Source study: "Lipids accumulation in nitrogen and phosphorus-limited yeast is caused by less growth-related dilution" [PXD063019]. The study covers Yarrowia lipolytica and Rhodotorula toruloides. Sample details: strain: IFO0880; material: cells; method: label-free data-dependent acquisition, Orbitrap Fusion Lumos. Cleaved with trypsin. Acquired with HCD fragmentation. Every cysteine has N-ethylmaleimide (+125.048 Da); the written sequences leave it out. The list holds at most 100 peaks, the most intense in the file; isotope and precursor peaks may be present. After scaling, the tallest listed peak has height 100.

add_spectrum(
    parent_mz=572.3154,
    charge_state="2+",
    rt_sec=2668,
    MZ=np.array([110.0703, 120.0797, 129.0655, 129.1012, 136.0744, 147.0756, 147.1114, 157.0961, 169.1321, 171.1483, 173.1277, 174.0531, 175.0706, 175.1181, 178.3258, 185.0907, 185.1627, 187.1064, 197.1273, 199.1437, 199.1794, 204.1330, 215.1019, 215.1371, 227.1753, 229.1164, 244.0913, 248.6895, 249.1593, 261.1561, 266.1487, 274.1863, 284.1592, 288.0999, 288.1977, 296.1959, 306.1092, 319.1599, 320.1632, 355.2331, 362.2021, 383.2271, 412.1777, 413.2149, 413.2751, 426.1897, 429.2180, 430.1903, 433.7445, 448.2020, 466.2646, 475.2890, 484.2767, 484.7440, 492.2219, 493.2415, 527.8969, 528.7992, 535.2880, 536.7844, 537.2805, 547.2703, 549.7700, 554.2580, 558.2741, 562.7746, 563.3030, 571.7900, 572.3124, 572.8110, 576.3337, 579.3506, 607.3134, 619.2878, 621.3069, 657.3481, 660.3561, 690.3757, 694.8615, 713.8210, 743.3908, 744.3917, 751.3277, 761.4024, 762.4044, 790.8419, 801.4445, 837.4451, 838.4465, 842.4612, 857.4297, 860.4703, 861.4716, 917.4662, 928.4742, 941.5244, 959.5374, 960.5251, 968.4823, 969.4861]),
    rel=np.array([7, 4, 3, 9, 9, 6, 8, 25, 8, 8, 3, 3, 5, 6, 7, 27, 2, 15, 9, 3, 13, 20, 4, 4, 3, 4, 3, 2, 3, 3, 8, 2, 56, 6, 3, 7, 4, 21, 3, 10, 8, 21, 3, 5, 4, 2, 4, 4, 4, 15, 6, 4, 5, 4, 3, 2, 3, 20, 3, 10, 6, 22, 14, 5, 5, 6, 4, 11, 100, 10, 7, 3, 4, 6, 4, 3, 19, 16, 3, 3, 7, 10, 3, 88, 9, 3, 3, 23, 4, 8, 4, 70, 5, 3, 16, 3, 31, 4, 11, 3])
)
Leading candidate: SPVVTIVEDGK
Reliability: 99%
Modifications: none
Monoisotopic mass: 1142.6183 Da
Mass error: -1.8 ppm
Cleavages seen: 10 of 10
Measured neutral mass: 1142.616 Da
Order not shown by the fragments: none
Fragment matches:
129.1012 y1-18
147.1114 y1
157.0961 a2
169.1321 internal PV-28
171.1483 internal VV-28
185.0907 b2
187.1064 y2-17
197.1273 internal PV
199.1437 internal VV
204.1330 y2
215.1371 internal TI
229.1164 internal VE
266.1487 b3-18
284.1592 b3
296.1959 internal PVV
319.1599 y3
320.1632 y3 iso1
355.2331 a4
383.2271 b4
413.2751 internal VVTI
430.1903 y4-18
448.2020 y4
466.2646 b5-18
484.2767 b5
528.7992 y10^2
547.2703 y5
563.3030 parent-18^2
572.3124 parent^2
572.8110 parent^2 iso1
579.3506 b6-18
660.3561 y6
743.3908 y7-18
761.4024 y7
762.4044 y7 iso1
842.4612 y8-18
860.4703 y8
861.4716 y8 iso1
941.5244 y9-18
959.5374 y9